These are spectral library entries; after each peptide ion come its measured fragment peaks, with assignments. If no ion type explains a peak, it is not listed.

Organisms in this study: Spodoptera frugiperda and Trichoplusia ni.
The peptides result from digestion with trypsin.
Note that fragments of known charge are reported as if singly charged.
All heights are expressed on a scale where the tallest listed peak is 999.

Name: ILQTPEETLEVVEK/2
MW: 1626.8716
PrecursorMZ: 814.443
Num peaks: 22
129.103 217 y1-H2O
130.086 135 y1-NH3
147.113 275 y1
199.181 574 a2
227.176 359 b2
258.146 121 y2-H2O
276.156 102 y2
325.187 82 LQT-H2O internal
343.198 402 LQT internal
355.234 278 b3
356.146 265 PEE internal
375.223 148 y3
457.192 140 TPEE internal
474.293 180 y4
603.338 89 y5
699.318 319 PEETLE internal
716.422 73 y6
817.470 121 y7
946.510 161 y8
1075.550 95 y9
1172.606 999 y10
1273.663 77 y11
Match confidence: very high

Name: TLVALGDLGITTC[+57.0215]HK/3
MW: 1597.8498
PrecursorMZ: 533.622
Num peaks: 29
110.071 164 imm(H)
129.102 120 y1-H2O
130.086 78 y1-NH3
143.118 148 VA-CO internal
147.113 120 y1
157.133 119 AL-CO internal
171.113 146 VA internal
185.128 65 AL internal
185.165 59 LV-CO internal
187.144 999 a2
201.123 113 DL-CO internal
213.159 32 LV internal
215.139 344 b2
229.118 91 DL internal
284.170 87 y2
286.139 159 LGD internal
314.206 36 b3
343.161 32 GDLG internal
357.176 59 ALGD internal
444.202 65 y3
456.244 37 y8-H2O(2+)
545.247 61 y4
628.285 26 y5-H2O
646.296 185 y5
759.380 48 y6
816.400 235 y7
929.485 92 y8
1101.534 114 y10
1214.615 26 y11
Match confidence: very high